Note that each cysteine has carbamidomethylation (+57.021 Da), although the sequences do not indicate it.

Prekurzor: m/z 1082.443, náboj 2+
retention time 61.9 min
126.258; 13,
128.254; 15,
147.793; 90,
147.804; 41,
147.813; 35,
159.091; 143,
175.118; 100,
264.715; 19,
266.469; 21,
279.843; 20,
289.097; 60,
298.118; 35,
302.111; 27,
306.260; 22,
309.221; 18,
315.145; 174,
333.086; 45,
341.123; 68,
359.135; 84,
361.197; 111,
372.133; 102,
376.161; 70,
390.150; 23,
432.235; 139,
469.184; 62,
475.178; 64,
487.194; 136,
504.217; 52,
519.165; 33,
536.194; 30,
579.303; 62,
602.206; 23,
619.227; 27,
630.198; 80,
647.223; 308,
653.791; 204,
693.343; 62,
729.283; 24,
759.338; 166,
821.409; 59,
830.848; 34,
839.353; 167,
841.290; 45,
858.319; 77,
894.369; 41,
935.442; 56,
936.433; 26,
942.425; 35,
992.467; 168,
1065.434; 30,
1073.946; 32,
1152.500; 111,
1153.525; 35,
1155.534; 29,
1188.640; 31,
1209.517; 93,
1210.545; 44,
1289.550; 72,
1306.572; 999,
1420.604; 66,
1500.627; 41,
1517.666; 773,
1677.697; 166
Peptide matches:
- GDWQCPNPGCGNQNFAWR, probability 99%
Formula: C92H126N30O28S2
Theoretical neutral mass: 2162.8799 Da
Bond coverage: 15 of 17
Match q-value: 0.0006
Taxon: Homo sapiens
Precursor neutral mass: 2162.871 Da
Peptide ends: one end was not made by the enzyme
Order not fixed by the main ion series: G1-W3
Annotated peaks:
126.258; 13 = ?,
128.254; 15 = ?,
147.793; 90 = ?,
147.804; 41 = ?,
147.813; 35 = ?,
159.091; 143 = immonium W,
175.118; 100 = y1,
264.715; 19 = ?,
266.469; 21 = ?,
279.843; 20 = ?,
289.097; 60 = internal-QC,
298.118; 35 = ?,
302.111; 27 = internal-DW,
306.260; 22 = ?,
309.221; 18 = ?,
315.145; 174 = internal-WQ,
333.086; 45 = ?,
341.123; 68 = b3-H2O,
359.135; 84 = b3,
361.197; 111 = y2,
372.133; 102 = internal-CPN,
376.161; 70 = ?,
390.150; 23 = ?,
432.235; 139 = y3,
469.184; 62 = b4-H2O,
475.178; 64 = internal-WQC,
487.194; 136 = b4,
504.217; 52 = internal-NQNF,
519.165; 33 = ?,
536.194; 30 = ?,
579.303; 62 = y4,
602.206; 23 = ?,
619.227; 27 = a5,
630.198; 80 = b5-NH3,
647.223; 308 = b5,
653.791; 204 = y11 2+,
693.343; 62 = y5,
729.283; 24 = ?,
759.338; 166 = y13 2+,
821.409; 59 = y6,
830.848; 34 = ?,
839.353; 167 = y14 2+,
841.290; 45 = b7-NH3,
858.319; 77 = b7,
894.369; 41 = ?,
935.442; 56 = y7,
936.433; 26 = ?,
942.425; 35 = ?,
992.467; 168 = y8,
1065.434; 30 = ?,
1073.946; 32 = ?,
1152.500; 111 = y9,
1153.525; 35 = ?,
1155.534; 29 = ?,
1188.640; 31 = ?,
1209.517; 93 = y10,
1210.545; 44 = ?,
1289.550; 72 = y11-NH3,
1306.572; 999 = y11,
1420.604; 66 = y12,
1500.627; 41 = y13-NH3,
1517.666; 773 = y13,
1677.697; 166 = y14

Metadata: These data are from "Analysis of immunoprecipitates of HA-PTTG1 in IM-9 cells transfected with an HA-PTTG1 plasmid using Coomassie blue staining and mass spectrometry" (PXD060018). Sample species: Homo sapiens. Proteolysis: trypsin. Mass spectrometer: LTQ Orbitrap. Fragmentation method: HCD.